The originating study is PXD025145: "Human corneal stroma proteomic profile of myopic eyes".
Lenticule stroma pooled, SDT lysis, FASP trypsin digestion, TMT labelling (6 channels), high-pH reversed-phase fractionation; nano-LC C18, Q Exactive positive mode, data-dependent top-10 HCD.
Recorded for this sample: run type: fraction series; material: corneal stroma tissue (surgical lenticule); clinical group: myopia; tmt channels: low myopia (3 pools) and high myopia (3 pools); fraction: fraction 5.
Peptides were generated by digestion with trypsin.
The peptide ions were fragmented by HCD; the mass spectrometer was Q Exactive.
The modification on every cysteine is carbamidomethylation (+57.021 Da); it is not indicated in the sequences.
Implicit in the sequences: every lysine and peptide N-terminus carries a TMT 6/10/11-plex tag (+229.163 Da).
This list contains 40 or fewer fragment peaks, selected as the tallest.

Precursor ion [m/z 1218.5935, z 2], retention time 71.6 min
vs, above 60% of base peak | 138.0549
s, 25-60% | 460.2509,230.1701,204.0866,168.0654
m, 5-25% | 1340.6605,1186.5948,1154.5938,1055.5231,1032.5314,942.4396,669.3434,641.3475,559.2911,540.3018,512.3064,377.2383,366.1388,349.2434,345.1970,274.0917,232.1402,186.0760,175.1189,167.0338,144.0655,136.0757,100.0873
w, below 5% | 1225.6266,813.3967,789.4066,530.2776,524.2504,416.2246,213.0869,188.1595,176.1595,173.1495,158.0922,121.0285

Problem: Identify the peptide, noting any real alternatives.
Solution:
1. FYEGSELVADSGVTIDTTM[+15.9949]R, 99%

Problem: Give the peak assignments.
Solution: 175.12 -> y1, 524.25 -> y4, 377.24 -> b1, 540.30 -> b2, 669.34 -> b3, 813.40 -> b5, 942.44 -> b6, 1055.52 -> b7, 1154.59 -> b8, 1225.63 -> b9, 1340.66 -> b10, 158.09 -> y1-NH3, 460.25 -> y4-CH4SO, 789.41 -> y7-CH4SO, 1032.53 -> y10-CH4SO, 349.24 -> a1, 512.31 -> a2, 641.35 -> a3, 1186.59 -> p-CH4SO++, 136.08 -> imm. Y, 230.17 -> tag ion

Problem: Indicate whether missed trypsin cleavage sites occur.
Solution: Missed sites: 0.